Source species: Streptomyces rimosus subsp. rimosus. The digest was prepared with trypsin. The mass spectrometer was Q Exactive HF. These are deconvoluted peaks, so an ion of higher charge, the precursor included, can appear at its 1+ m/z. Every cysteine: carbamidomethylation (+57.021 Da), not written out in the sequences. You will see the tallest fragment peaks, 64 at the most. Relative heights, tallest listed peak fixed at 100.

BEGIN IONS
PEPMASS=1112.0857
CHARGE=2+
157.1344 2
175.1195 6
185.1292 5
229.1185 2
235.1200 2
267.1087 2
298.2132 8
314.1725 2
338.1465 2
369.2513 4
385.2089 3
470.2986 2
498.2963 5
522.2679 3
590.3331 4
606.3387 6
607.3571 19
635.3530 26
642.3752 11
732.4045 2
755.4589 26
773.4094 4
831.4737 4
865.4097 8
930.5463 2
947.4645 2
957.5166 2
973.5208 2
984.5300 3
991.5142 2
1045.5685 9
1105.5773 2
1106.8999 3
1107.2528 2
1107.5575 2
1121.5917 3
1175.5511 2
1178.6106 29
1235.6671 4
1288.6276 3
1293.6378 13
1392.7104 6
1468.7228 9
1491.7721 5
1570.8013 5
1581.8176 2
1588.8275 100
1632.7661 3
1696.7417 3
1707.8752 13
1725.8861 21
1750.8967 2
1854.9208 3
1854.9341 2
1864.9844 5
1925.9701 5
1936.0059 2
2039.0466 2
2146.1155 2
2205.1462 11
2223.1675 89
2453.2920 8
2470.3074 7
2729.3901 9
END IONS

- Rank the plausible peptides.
  ALLAEHPVVDGHNDLPWALR (confidence 99%)

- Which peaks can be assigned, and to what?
  a2 at 157.1344, y1 at 175.1195, b2 at 185.1292, int. DL at 229.1185, int. HP at 235.1200, int. EH at 267.1087, b3 at 298.2132, int. LAE at 314.1725, int. AEH at 338.1465, b4 at 369.2513, a5 at 470.2986, b5 at 498.2963, a6 at 607.3571, b6 at 635.3530, y5 at 642.3752, b7 at 732.4045, y6 at 755.4589, b8 at 831.4737, b9 at 930.5463, y8 at 984.5300, b10 at 1045.5685, y9 at 1121.5917, y10 at 1178.6106, y11 at 1293.6378, y12 at 1392.7104, b14 at 1468.7228, y13 at 1491.7721, b15 at 1581.8176, y14 at 1588.8275, y15-H2O at 1707.8752, y15 at 1725.8861, y16 at 1854.9208, y17 at 1925.9701, y18 at 2039.0466, p at 2223.1675

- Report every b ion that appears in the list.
  b2, b3, b4, b5, b6, b7, b8, b9, b10, b14 and b15.

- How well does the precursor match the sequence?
  The calculated m/z equals 1112.0871; accordingly, the error equals -1.3 ppm.

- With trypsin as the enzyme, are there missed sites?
  No site was missed.

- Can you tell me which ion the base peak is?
  The identity of the m/z 1588.8275 peak is y14: the last 14 residues (PVVDGHNDLPWALR), charge 1+.